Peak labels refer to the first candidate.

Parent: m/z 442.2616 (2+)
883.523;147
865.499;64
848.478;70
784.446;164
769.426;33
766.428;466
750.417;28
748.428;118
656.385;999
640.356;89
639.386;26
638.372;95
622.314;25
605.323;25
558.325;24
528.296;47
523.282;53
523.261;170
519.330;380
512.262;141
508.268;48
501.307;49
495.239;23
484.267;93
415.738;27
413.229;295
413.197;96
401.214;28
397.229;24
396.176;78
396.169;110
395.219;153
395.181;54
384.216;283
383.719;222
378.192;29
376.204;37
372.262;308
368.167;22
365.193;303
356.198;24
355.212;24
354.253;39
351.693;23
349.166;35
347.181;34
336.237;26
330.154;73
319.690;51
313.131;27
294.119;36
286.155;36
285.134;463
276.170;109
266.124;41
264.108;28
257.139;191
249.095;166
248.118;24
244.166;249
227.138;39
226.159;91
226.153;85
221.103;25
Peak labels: y2 +PK = 244.17; y3 +K = 372.26; y4 +F = 519.33; y5 +H = 656.39; y6 +Q = 784.45; b3 +VQH = 365.19; b4 +F = 512.26; b5 +K = 640.36; y2-H2O = 226.15; y2-NH3 = 227.14; y3-H2O = 354.25; y6-NH3++ = 384.22; b3-H2O = 347.18; b4-NH3 = 495.24; b4-NH3++ = 248.12; a4 = 484.27; internal HF-CO = 257.14; internal QH = 266.12; internal FK = 276.17; internal HF = 285.13; internal HFK = 413.23
Suggested sequence: VQHFKPK
Posterior probability: 99%
Lower-ranked matches: nothing close
PTMs: none
Molecular formula: C42H66N12O9
Bond coverage: 5 of 6
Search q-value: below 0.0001
Source protein: Ribosomal RNA large subunit methyltransferase E (rlmE, Q9A7V4)
Precursor neutral mass: 882.509 Da
Residues whose order the peaks leave open: P6-K7

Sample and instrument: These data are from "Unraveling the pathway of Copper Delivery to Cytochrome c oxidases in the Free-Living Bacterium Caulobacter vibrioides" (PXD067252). Organism of origin: Caulobacter vibrioides NA1000. The sample: strain: NA1000; material: whole cells. Proteolysis was carried out with trypsin. For these measurements the instrument was timsTOF Pro.